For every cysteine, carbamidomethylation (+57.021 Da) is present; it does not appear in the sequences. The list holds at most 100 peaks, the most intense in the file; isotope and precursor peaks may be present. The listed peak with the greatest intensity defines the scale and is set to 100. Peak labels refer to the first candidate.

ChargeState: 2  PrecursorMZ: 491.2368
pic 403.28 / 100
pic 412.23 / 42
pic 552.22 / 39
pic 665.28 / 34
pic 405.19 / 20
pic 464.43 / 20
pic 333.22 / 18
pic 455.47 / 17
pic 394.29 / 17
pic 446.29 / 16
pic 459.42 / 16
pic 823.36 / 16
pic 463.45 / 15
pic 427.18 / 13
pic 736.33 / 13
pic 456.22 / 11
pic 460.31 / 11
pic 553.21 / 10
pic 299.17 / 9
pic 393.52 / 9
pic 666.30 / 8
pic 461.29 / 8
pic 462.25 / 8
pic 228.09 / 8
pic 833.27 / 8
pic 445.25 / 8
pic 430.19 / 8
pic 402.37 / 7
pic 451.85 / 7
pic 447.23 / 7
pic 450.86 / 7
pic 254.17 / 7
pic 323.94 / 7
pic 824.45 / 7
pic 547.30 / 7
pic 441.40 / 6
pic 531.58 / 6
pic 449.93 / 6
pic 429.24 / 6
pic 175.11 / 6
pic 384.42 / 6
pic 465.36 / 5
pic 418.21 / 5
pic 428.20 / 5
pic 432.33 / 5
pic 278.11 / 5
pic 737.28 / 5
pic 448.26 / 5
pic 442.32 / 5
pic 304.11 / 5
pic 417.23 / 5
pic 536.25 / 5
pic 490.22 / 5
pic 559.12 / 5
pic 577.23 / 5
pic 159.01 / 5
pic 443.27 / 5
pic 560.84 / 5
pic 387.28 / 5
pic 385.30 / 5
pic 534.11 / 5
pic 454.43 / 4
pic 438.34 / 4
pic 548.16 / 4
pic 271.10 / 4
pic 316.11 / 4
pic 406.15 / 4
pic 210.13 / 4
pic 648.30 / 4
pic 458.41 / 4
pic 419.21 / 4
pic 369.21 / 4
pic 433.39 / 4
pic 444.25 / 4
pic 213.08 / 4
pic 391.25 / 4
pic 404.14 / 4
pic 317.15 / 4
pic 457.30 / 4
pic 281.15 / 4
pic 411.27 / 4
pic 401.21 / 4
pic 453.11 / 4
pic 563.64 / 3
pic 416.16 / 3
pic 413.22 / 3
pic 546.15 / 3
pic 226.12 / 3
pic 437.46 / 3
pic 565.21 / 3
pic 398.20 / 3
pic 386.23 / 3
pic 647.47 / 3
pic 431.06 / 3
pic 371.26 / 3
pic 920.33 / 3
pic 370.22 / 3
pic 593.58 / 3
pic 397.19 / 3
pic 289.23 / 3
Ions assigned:
159.01: b2
175.11: y1
228.09: b3-18
299.17: b4-18
304.11: y2
333.22: y5(2+)
403.28: y7-18(2+)
405.19: y3
406.15: y3+i
412.23: y7(2+) or b5-18
430.19: b5
431.06: b5+i
552.22: y4
553.21: y4+i
577.23: b6
648.30: y5-17
665.28: y5
666.30: y5+i
736.33: y6
737.28: y6+i
823.36: y7
824.45: y7+i
Call: ASSALM[+15.9949]TER
Conf.: 99%
Modified residues: oxidation on M6
Calculated mass: 980.4597 Da
Error: -0.7 ppm
Intensity explained: 44%
Cleavages seen: 7 of 8
Protein match: Uncharacterized protein (TCDM_04821, V5BFT5)

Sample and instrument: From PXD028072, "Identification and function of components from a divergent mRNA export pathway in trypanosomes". Organism(s): Trypanosoma cruzi Dm28c. The sample: strain: Dm28c; genotype: wild type. enzyme=trypsin. The instrument was LTQ Orbitrap XL ETD. Fragments were measured at unit resolution, so match them within 0.5 m/z.